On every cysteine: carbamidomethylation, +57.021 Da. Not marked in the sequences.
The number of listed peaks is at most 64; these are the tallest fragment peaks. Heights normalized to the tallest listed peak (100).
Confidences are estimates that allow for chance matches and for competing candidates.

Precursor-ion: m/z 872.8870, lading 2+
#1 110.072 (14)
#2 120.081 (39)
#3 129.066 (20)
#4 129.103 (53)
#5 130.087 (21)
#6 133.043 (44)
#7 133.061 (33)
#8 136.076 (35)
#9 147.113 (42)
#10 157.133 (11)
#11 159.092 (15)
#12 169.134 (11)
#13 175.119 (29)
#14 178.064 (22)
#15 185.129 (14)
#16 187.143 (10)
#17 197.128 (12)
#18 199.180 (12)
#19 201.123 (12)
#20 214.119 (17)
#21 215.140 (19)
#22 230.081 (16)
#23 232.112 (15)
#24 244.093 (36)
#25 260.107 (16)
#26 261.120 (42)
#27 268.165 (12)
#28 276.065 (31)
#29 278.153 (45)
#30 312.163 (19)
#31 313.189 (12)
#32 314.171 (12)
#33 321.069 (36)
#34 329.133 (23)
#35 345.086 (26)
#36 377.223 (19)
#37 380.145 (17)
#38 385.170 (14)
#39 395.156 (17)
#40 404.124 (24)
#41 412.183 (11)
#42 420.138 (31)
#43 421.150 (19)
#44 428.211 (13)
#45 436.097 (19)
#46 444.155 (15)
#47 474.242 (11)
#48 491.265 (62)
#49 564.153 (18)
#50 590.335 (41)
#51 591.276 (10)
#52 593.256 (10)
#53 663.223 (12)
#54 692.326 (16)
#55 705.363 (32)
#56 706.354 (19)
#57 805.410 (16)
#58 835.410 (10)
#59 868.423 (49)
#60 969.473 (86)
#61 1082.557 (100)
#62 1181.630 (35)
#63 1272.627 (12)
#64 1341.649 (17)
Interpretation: GADCCVLTYDVNVMK (99%)
PTMs: only the fixed ones | Calculated monoisotopic mass: 1743.7630 Da | Error: -2.0 ppm | Share of listed intensity explained: 66% | Cleavages seen: 13 of 14 | Observed mass: 1743.759 Da | Residues the ladder does not order: G1-A2
Peak annotations:
147.11  y1
278.15  y2
377.22  y3
491.27  y4
590.34  y5
705.36  y6
868.42  y7
969.47  y8
1082.56  y9
1181.63  y10
1341.65  y11
129.07  b2
244.09  b3
404.12  b4
564.15  b5
663.22  b6
129.10  y1-H2O
130.09  y1-NH3
474.24  y4-NH3
187.14  int. LT-CO
197.13  int. LT-H2O
214.12  int. VN
215.14  int. LT
232.11  int. CV-CO
260.11  int. CV
276.07  int. DC
313.19  int. VNV
321.07  int. CC
380.15  int. TYD
420.14  int. CCV
428.21  int. DVNV
436.10  int. DCC
133.04  immonium C(cam)
136.08  immonium Y

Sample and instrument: The protein sample was treated with trypsin for digestion. The instrument was Q Exactive.